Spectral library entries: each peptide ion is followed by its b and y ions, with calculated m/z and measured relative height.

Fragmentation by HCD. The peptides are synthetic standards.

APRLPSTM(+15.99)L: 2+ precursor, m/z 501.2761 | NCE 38
'132.1019','323' [y1]
'169.0972','105' [b2]
'219.6448','53' [b4^2+]
'268.1712','292' [b5^2+]
'279.1373','535' [y2]
'311.6872','54' [b6^2+]
'325.1983','863' [b3]
'362.2110','61' [b7^2+]
'380.1850','73' [y3]
'435.7287','18' [b8^2+]
'438.2823','999' [b4]
'467.2170','12' [y4]
'535.3351','139' [b5]
'564.2698','52' [y5]
'622.3671','517' [b6]
'723.4148','887' [b7]
'833.4550','36' [y7]
'870.4502','173' [b8]
'930.5077','25' [y8]

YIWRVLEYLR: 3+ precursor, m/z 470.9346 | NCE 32
'175.1190','105' [y1]
'277.1547','34' [b2]
'288.2030','21' [y2]
'310.1712','20' [b4^2+]
'451.2664','71' [y3]
'474.7849','39' [y7^2+]
'567.8246','999' [y8^2+]
'580.3090','98' [y4]
'619.3351','15' [b4]
'624.3666','323' [y9^2+]
'693.3930','38' [y5]
'718.4035','25' [b5]
'792.4614','61' [y6]
'960.5302','35' [b7]

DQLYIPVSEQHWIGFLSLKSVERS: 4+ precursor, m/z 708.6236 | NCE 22
'106.0499','12' [y1]
'244.0928','445' [b2]
'262.1510','6' [y2]
'357.1768','238' [b3]
'520.2402','122' [b4]
'577.2940','15' [y5]
'611.8431','6' [y11^2+]
'633.3243','99' [b5]
'668.3497','26' [y17^3+]
'701.3725','15' [y18^3+]
'733.7234','999' [y19^3+]
'761.4248','9' [y13^2+]
'771.4181','444' [y20^3+]
'825.7725','607' [y21^3+]
'863.4672','487' [y22^3+]
'1002.0209','16' [y17^2+]
'1100.0814','85' [y19^2+]

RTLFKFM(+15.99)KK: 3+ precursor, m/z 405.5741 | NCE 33
'147.1128','220' [y1]
'186.1237','7' [b3^2+]
'258.1561','286' [b2]
'275.2078','265' [y2]
'285.1594','45' [y4^2+]
'323.7054','13' [b5^2+]
'349.2069','20' [y5^2+]
'371.2401','999' [b3]
'397.2396','109' [b6^2+]
'422.2432','159' [y3]
'422.7411','11' [y6^2+]
'470.7573','14' [b7^2+]
'479.2831','27' [y7^2+]
'518.3085','798' [b4]
'534.8048','39' [b8^2+]
'569.3116','325' [y4]
'646.4035','316' [b5]
'697.4066','75' [y5]
'793.4719','46' [b6]
'844.4750','9' [y6]

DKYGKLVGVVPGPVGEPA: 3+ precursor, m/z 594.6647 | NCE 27
'187.1077','999' [y2]
'244.1292','19' [b2]
'407.1925','7' [b3]
'480.7793','15' [b9^2+]
'530.3135','22' [b10^2+]
'607.3506','84' [b12^2+]
'655.8770','35' [b13^2+]
'705.4112','63' [b14^2+]
'723.3672','36' [y8]
'733.9219','69' [b15^2+]
'798.4432','348' [b16^2+]
'804.4614','40' [b7]
'960.5513','77' [b9]
'1059.6198','232' [b10]
'1213.6940','19' [b12]

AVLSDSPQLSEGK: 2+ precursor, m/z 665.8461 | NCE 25
'147.1128','11' [y1]
'171.1128','714' [b2]
'204.1343','123' [y2]
'284.1969','300' [b3]
'333.1768','64' [y3]
'371.2289','113' [b4]
'379.7058','20' [y7^2+]
'420.2089','227' [y4]
'423.2218','12' [y8^2+]
'480.7353','11' [y9^2+]
'486.2558','62' [b5]
'524.2513','29' [y10^2+]
'533.2930','79' [y5]
'573.2878','81' [b6]
'580.7933','797' [y11^2+]
'630.3275','33' [y12^2+]
'661.3515','24' [y6]
'670.3406','5' [b7]
'758.4043','437' [y7]
'798.3992','27' [b8]
'845.4363','332' [y8]
'911.4833','48' [b9]
'960.4633','462' [y9]
'998.5153','12' [b10]
'1047.4952','999' [y10]
'1127.5579','14' [b11]
'1160.5793','543' [y11]
'1184.5793','3' [b12]
'1259.6478','2' [y12]

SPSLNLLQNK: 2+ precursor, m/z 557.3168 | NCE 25
'147.1128','86' [y1]
'185.0921','468' [b2]
'261.1557','319' [y2]
'272.1241','207' [b3]
'365.2163','24' [y6^2+]
'385.2082','126' [b4]
'389.2143','271' [y3]
'421.7584','10' [y7^2+]
'465.2744','106' [y8^2+]
'499.2511','131' [b5]
'502.2984','422' [y4]
'513.8007','999' [y9^2+]
'612.3351','150' [b6]
'615.3824','262' [y5]
'725.4192','98' [b7]
'729.4254','667' [y6]
'842.5094','201' [y7]
'853.4778','71' [b8]
'929.5414','512' [y8]
'967.5208','23' [b9]
'1026.5942','17' [y9]

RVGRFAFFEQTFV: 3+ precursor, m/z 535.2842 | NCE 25
'118.0863','149' [y1]
'265.1547','180' [y2]
'366.2024','7' [y3]
'417.7403','20' [b7^2+]
'491.2745','48' [b8^2+]
'555.7958','172' [b9^2+]
'619.8251','318' [b10^2+]
'670.3489','999' [b11^2+]
'743.8831','469' [b12^2+]

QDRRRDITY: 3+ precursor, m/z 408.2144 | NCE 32
'182.0812','999' [y1]
'244.0928','255' [b2]
'278.6512','42' [b4^2+]
'283.1288','443' [y2]
'356.7017','282' [b5^2+]
'396.2129','111' [y3]
'412.2247','39' [y6^2+]
'414.2152','224' [b6^2+]
'470.7572','143' [b7^2+]
'521.2811','197' [b8^2+]
'556.2950','70' [b4]
'667.3409','40' [y5]

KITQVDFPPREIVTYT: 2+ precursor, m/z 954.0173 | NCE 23
'242.1863','100' [b2]
'283.1288','102' [y2]
'570.3610','170' [b5]
'685.3879','432' [b6]
'712.8984','213' [b12^2+]
'762.4327','594' [b13^2+]
'812.9565','734' [b14^2+]
'832.4564','297' [b7]
'894.4882','999' [b15^2+]
'1075.5782','388' [y9]
'1222.6466','362' [y10]
'1337.6736','118' [y11]